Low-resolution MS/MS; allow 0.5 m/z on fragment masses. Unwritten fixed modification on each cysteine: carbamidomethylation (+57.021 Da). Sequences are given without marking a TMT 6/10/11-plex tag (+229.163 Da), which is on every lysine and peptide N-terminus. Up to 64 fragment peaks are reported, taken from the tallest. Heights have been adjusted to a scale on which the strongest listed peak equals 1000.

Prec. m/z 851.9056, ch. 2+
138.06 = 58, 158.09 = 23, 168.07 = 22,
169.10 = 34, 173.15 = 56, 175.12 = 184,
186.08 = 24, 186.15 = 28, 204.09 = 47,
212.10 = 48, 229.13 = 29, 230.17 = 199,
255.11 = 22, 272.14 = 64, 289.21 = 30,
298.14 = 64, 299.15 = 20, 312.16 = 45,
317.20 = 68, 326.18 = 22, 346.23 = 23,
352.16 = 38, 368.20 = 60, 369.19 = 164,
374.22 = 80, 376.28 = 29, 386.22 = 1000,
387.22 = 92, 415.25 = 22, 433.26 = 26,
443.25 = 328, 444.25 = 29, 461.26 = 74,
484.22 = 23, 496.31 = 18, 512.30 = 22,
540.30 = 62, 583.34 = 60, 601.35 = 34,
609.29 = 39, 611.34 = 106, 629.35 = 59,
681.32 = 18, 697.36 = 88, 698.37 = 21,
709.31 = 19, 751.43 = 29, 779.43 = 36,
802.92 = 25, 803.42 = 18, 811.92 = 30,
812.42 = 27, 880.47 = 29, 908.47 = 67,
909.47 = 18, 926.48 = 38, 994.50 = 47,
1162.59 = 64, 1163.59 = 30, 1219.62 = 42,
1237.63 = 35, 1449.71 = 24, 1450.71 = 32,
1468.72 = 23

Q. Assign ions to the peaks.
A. {"175.12": "y1+", "386.22": "y3+", "697.36": "y6+", "994.50": "y9+", "1162.59": "y11+", "317.20": "b1+", "374.22": "b2+", "709.31": "b5+", "158.09": "y1-NH3+", "272.14": "y2-NH3+", "368.20": "y3-H2O+", "369.19": "y3-NH3+", "484.22": "y4-NH3+", "583.34": "y5-NH3+", "880.47": "y8-NH3+", "443.25": "b3-H3PO4+", "540.30": "b4-H3PO4+", "611.34": "b5-H3PO4+", "779.43": "b7-H3PO4+", "908.47": "b8-H3PO4+", "1219.62": "b11-H3PO4+", "346.23": "a2+", "681.32": "a5+", "387.22": "y3+ 13C", "444.25": "b3-H3PO4+ 13C", "698.37": "y6+ 13C", "909.47": "b8-H3PO4+ 13C", "1163.59": "y11+ 13C"}

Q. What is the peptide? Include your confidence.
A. SGS(ph)PAPAEPVDPNR
Confidence: strong, 90%
Other possibilities: RFFS(ph)M(ox)APGPDPR, very weak, 5%

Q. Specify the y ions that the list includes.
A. y1, y3, y6, y9 and y11.